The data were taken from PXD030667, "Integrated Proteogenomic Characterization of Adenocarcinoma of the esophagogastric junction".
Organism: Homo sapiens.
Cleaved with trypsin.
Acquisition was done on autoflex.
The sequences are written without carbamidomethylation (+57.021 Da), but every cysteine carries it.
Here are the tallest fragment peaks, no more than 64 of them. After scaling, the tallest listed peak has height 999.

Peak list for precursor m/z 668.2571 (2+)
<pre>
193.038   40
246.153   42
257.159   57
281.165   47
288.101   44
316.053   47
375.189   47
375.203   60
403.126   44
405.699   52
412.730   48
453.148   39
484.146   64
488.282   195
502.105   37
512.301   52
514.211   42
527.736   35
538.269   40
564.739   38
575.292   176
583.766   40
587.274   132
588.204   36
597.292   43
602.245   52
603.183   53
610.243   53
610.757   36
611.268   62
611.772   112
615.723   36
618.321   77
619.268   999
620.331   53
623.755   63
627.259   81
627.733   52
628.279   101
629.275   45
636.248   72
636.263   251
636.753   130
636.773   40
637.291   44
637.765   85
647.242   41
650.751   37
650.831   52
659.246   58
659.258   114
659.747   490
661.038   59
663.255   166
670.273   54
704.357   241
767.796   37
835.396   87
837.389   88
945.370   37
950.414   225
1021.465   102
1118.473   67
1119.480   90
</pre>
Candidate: M[Oxidation]S[Phospho]ADMSEIEAR, probability 0.99
Monoisotopic mass: 1334.4884 Da
Matched intensity: 44%
Backbone bonds with an ion: 7 of 10
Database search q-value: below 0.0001
Protein match: Mitogen-activated protein kinase kinase kinase 7 (MAP3K7, O43318)
Organism: Homo sapiens
Neutral mass: 1334.500 Da
Stretches of unproven order: M1-S2, S6-E7, A10-R11
Assigned peaks: y2 (246.153), b3-H3PO4 (288.101), y3 (375.203), b4-H3PO4 (403.126), y4 (488.282), precursor-H3PO4(2+) (619.268), precursor-CH4SO(2+) (636.248), precursor-H2O(2+) (659.246), precursor-NH3(2+) (659.747), y6 (704.357), y7 (835.396), y8 (950.414), y9 (1021.465)